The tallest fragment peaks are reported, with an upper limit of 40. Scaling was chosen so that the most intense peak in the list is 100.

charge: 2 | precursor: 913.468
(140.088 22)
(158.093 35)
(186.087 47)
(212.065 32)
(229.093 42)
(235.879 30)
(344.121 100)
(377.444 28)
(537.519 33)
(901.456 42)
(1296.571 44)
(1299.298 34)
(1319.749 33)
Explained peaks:
901.456	y8
229.093	b2
344.121	b3
1319.749	y12-CH4SO
212.065	b2-NH3
158.093	internal AN-CO
186.087	internal AN
Shortlist:
1) NNDVLQQLTIHM[Oxidation]ANAK (confidence 60%)
Measured neutral mass: 1824.921 Da

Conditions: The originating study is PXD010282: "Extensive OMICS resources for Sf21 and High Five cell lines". Species listed for the study: Spodoptera frugiperda and Trichoplusia ni. Protein cleavage by trypsin. Charge deconvolution was applied to those fragments whose charge was readable.